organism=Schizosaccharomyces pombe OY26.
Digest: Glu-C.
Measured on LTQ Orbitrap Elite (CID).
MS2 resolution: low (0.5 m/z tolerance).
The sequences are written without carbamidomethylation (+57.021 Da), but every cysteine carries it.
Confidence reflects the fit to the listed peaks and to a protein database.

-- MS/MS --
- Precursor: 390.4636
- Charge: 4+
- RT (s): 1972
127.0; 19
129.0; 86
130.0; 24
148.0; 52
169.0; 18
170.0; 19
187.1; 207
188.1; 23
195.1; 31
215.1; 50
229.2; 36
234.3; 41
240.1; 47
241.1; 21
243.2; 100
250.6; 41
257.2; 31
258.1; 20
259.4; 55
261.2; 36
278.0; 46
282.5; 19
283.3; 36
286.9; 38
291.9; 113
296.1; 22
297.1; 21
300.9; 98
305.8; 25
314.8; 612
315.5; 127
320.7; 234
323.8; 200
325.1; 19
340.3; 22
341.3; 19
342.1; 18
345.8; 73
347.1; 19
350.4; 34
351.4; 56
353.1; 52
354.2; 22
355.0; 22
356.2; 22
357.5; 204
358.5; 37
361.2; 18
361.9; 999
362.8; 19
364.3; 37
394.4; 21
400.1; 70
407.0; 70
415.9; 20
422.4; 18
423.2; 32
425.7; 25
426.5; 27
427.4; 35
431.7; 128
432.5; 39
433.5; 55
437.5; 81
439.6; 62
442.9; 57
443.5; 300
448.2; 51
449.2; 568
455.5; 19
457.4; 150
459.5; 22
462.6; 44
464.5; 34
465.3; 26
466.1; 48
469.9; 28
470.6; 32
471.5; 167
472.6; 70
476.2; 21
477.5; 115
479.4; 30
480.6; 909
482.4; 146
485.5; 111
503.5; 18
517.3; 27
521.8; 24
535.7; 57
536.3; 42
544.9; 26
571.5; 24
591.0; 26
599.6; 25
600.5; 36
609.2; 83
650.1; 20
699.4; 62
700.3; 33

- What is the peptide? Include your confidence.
  DVKKEPSEEKKLE (99%)

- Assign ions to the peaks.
  y1 +E 148.0 | y2 +L 261.2 | y4 +KK 517.3 | y5^2 +E 323.8 | y7^2 +SE 431.7 | y8^2 +P 480.6 | y8^3 320.7 | y10^2 +KE 609.2 | y11^3 +K 449.2 | b2 +DV 215.1 | b5^2 +KKE 300.9 | b8^2 +PSE 457.4 | y2-H2O 243.2 | a2 187.1

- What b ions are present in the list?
  b2, b5 and b8.

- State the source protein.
  Coronin-like protein crn1 (crn1, O13923), residues 508 to 520.

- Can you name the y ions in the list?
  y1, y2, y4, y5, y7, y8, y10 and y11.